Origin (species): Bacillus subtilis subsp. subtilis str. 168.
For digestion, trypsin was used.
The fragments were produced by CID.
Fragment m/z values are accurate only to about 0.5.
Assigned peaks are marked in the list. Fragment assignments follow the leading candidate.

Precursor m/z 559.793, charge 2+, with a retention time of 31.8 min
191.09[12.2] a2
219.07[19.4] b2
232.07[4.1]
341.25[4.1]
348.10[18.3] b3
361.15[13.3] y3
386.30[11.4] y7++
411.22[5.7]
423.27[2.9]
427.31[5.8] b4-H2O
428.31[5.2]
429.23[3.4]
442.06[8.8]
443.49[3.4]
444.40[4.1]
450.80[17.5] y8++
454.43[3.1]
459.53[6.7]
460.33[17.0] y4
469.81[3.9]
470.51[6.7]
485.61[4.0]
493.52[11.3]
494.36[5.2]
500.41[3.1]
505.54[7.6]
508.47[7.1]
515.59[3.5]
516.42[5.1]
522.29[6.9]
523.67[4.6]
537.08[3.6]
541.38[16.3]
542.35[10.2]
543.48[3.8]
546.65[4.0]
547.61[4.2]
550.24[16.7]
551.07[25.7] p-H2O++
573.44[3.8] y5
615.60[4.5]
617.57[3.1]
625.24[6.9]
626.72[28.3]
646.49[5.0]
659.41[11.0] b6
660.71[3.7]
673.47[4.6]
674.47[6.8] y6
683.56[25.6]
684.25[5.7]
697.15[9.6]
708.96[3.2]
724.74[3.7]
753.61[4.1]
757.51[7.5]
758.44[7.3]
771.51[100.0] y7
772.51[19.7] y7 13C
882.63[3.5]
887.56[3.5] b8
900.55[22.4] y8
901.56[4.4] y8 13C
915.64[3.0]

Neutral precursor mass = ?
It is 1117.571 Da, since (m/z − 1.00728) × 2 gives that value.

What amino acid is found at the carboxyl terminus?
The residue is arginine (R).

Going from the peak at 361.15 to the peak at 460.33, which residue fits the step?
Subtraction gives 99.18, which matches the residue mass of valine (V) (99.07).

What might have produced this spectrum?
AFEPTLVEGR - 99%

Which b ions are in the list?
b2, b3, b6 and b8.

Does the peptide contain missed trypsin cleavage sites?
There are none.

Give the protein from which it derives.
DNA-directed RNA polymerase subunit beta' (rpoC, P37871), residues 425 to 434.

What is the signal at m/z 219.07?
m/z: 219.07 | Ion: b2 | Description: the first 2 residues (AF), charge 1+